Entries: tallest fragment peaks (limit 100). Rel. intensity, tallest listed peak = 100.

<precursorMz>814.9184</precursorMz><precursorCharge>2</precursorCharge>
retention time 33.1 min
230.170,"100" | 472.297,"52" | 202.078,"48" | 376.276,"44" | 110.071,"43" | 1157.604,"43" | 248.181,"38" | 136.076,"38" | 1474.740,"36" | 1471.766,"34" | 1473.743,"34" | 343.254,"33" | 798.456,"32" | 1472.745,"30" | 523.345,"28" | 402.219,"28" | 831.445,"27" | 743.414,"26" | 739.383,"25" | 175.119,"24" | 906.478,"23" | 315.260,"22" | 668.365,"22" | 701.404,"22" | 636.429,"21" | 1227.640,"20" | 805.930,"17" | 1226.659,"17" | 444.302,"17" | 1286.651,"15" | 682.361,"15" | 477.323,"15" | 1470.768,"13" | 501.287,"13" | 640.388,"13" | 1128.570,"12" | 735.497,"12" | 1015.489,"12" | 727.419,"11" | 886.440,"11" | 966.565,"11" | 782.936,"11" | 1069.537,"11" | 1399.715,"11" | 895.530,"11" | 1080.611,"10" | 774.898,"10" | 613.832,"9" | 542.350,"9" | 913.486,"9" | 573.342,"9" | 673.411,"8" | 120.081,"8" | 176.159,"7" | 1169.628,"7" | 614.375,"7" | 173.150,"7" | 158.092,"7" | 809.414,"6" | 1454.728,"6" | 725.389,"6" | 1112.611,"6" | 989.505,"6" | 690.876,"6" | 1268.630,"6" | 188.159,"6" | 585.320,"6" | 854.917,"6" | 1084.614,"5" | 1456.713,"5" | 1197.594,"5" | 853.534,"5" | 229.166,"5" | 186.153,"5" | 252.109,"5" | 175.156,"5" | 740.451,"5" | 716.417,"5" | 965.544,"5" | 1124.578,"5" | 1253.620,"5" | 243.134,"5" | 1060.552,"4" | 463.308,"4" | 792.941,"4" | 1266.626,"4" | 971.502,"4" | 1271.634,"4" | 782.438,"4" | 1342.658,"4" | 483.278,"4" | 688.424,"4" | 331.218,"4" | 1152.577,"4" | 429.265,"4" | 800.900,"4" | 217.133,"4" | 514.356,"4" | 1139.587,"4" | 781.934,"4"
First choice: [TMT6plex]-GDVIEYYQSVAR
Est. probability: 90%
Chemical formula: C70[13C]4H114N17[15N]O23 | Precursor error: -11.4 ppm | Matched intensity: 26% | Cleavages seen: 9 of 11 | Protein match: DNA ligase (ATP) (ligD, A0A411DHY8) | Precursor neutral mass: 1627.822 Da | Order not shown by the fragments: S9-A11
Ions assigned: {"y1": 175.12, "y7": 886.44, "y8": 1015.49, "y9": 1128.57, "y10": 1227.64, "y11": 1342.66, "b2": 402.22, "b3": 501.29, "b4": 614.38, "b5": 743.41, "b6": 906.48, "b7": 1069.54, "b8": 1197.59, "b11": 1454.73, "y1-NH3": 158.09, "b3-H2O": 483.28, "b9-H2O": 1266.63, "prec-H2O^2+": 805.93, "Y immonium": 136.08, "whole tag": 230.17}

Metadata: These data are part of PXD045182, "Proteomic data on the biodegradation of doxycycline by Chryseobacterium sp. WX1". Sample organism: Chryseobacterium sp. P567. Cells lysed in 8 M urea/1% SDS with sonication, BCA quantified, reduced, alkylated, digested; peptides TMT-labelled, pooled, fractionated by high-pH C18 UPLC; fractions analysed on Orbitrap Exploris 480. Experimental condition: strain: WX1; material: cells; time: 24 h; medium: doxycycline degradation medium. enzyme=trypsin. Spectra were recorded on Orbitrap Exploris 480 using HCD fragmentation.